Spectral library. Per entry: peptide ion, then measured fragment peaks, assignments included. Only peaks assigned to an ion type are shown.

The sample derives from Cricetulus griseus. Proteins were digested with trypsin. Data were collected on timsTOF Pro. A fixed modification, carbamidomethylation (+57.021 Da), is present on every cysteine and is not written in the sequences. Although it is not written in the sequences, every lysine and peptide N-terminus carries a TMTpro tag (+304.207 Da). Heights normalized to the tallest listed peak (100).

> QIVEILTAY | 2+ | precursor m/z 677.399
136.077; I=22 imm Y / 182.083; I=7 y1 / 433.272; I=16 b1 / 518.359; I=3 a2 /
546.355; I=34 b2 / 645.423; I=25 b3 / 746.473; I=8 a4 / 774.462; I=100 b4 /
887.545; I=15 b5
Estimated confidence: 0.98

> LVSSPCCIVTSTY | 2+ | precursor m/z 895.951
136.075; I=16 imm Y / 182.082; I=20 y1 / 283.130; I=7 y2 / 517.364; I=23 b2 /
604.397; I=21 b3 / 673.421; I=37 b4-H2O / 691.428; I=100 b4 / 948.517; I=43 b6 /
1080.550; I=10 a7 / 1108.539; I=55 b7 / 1221.626; I=60 b8 / 1320.704; I=10 b9 /
1421.736; I=25 b10 / 1490.763; I=6 b11-H2O
Estimated confidence: 0.99

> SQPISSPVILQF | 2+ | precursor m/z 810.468
120.082; I=36 imm F / 166.087; I=36 y1 / 169.134; I=71 int. PV-CO / 197.129; I=22 int. PV /
277.119; I=9 y2-NH3 / 392.244; I=7 b1 / 520.305; I=64 b2 / 617.360; I=9 b3 /
702.444; I=27 a4 / 716.433; I=8 y6 / 730.439; I=100 b4 / 799.459; I=19 b5-H2O /
817.474; I=52 b5 / 876.509; I=11 a6 / 886.494; I=85 b6-H2O / 904.504; I=100 b6 /
983.554; I=34 b7-H2O / 1072.634; I=13 a8 / 1100.627; I=56 b8 / 1213.709; I=32 b9 /
1326.795; I=8 b10
Estimated confidence: 0.99